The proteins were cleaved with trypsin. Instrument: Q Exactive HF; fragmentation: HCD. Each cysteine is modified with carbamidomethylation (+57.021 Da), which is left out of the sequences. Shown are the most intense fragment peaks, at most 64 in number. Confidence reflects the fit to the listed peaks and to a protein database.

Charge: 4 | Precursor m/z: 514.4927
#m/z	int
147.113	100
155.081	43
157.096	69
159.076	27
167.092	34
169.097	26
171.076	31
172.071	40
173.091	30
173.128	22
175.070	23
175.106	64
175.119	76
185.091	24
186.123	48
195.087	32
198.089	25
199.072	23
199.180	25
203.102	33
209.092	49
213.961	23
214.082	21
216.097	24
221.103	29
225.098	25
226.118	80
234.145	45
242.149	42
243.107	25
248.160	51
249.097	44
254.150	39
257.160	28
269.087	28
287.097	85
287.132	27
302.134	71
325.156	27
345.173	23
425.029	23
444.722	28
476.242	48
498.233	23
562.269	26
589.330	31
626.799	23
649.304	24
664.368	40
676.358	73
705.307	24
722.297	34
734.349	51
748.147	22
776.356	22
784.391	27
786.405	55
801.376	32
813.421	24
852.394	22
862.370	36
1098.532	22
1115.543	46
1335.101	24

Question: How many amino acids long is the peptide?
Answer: Length: 20 residues.

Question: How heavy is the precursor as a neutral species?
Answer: It is 2053.942 Da, since (m/z − 1.00728) × 4 gives that value.

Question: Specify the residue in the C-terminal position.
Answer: Lysine, i.e. K.

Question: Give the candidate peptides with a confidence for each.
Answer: TTDGNVGTGHNTSHSLNQSK, near certain

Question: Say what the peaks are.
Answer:
147.113 y_1
173.091 y_3-NH3²⁺
175.106 a_2
185.091 b_2-H2O
198.089 GTG-H2O internal
203.102 b_2
216.097 GTG internal
234.145 y_2
287.097 DGN internal
345.173 y_3-NH3
476.242 y_4
589.330 y_5
626.799 y_11²⁺
676.358 y_6
734.349 y_14²⁺
813.421 y_7
1098.532 y_10-NH3
1115.543 y_10